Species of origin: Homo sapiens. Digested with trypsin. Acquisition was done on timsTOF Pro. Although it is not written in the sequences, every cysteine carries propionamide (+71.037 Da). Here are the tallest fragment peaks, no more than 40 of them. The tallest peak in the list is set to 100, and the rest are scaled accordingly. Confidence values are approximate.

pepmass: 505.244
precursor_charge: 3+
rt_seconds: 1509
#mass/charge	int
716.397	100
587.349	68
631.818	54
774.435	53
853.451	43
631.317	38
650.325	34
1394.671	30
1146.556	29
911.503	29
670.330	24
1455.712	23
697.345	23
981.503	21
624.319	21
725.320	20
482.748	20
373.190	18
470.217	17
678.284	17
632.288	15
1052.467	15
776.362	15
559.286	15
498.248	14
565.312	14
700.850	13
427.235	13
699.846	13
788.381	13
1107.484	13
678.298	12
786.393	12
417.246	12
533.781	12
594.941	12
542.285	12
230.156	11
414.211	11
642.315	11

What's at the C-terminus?
Arginine (R).

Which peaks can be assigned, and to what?
* 417.25 = y3
* 587.35 = y5
* 716.40 = y6
* 853.45 = y7
* 427.24 = y7²⁺
* 981.50 = y8
* 670.33 = y12²⁺
* 482.75 = y8-NH3²⁺

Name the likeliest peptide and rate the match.
CGAETQHEGLELR
Match confidence: high

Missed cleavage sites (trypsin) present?
The peptide contains none.

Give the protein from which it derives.
Guanine nucleotide-exchange factor SEC12 (PREB, Q9HCU5), residues 128 to 140.